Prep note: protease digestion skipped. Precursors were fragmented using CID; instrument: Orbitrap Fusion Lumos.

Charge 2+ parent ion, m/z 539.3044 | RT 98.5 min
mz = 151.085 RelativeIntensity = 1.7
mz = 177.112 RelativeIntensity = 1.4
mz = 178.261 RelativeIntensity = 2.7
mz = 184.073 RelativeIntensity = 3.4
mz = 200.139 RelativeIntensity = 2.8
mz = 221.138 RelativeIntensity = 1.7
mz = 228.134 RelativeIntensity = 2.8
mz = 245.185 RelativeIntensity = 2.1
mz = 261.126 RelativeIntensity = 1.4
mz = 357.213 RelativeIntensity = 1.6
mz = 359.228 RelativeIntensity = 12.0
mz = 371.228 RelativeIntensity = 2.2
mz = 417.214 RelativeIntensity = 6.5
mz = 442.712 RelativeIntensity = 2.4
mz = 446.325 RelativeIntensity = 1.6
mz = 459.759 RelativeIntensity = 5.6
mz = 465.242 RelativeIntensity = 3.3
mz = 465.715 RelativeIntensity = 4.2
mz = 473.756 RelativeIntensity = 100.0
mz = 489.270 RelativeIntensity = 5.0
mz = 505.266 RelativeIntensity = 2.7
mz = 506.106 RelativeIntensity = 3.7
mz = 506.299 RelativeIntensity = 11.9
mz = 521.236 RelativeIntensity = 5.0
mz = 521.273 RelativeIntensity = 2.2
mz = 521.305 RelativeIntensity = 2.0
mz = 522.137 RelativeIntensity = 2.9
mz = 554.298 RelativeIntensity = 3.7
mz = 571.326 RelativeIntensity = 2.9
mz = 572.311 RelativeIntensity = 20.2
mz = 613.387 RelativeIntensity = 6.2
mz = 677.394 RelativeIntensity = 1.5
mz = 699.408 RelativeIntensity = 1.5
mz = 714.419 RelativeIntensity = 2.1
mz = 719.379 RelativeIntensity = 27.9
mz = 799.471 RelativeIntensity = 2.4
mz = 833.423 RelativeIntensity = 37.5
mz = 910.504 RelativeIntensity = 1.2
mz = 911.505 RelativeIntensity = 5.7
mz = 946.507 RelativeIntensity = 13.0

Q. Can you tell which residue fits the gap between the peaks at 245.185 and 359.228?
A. Between the peaks lies a gap of 114.043, matching asparagine (N), for which the residue mass is 114.043.

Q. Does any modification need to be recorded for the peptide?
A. Yes, the peptide carries oxidation on M2.

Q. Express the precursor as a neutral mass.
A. Evaluating 2 × (m/z − 1.00728) gives 1076.594 Da.

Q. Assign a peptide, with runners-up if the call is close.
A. IM[Oxidation]PTIFNLI - very high, 99%

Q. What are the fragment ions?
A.
245.19	y(2)
359.23	y(3)
506.30	y(4)
261.13	b(2)
572.31	b(5)
719.38	b(6)
833.42	b(7)
946.51	b(8)
489.27	y(4)-NH3
799.47	y(7)-H2O
554.30	b(5)-H2O
200.14	int NL-CO
228.13	int NL

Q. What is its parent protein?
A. CLIP-associating protein 1 (CLASP1, Q7Z460), residues 410 to 418.

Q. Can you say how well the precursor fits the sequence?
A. Since the calculated m/z is 539.3043, the error works out to +0.2 ppm.